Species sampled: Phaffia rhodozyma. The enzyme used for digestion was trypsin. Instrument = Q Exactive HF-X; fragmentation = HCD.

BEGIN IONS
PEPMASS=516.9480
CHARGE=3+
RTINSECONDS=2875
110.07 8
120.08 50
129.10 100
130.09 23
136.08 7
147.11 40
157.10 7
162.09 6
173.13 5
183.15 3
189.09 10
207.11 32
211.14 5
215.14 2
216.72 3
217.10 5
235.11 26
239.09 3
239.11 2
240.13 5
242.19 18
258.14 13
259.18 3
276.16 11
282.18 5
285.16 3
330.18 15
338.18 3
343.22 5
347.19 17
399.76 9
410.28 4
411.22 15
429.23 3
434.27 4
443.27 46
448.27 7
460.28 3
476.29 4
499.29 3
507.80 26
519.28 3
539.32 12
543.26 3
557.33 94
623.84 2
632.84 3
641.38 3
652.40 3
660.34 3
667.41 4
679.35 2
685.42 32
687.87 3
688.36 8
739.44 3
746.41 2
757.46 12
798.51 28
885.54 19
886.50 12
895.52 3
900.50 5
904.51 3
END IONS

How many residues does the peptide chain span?
15 residues in total.

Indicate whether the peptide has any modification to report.
No, none.

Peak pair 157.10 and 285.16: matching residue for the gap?
Spacing 128.06 -> glutamine (Q), residue mass 128.06.

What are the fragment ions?
y1+ at 147.11; y5+ at 641.38; y8+ at 900.50; y9++ at 519.28; y12++ at 632.84; y14++ at 746.41; b2+ at 157.10; b3+ at 285.16; b9++ at 411.22; y1-NH3+ at 130.09; y2-H2O+ at 242.19; y12-H2O++ at 623.84; y13-H2O++ at 687.87; y13-NH3++ at 688.36; a2+ at 129.10; immonium H at 110.07; immonium F at 120.08

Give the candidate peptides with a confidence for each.
GVQGVAHTASPFHLK
Chance of being right: 99%
Likely interfering peptide: FSLKPIAEK, charge 2, m/z 516.81; its peaks: b2+ at 235.11; y2+ at 276.16; y3+ at 347.19; y4+ at 460.28; b4+ at 476.29; y5+ at 557.33; y6+ at 685.42; b7+ at 757.46; y7+ at 798.51; y8+ at 885.54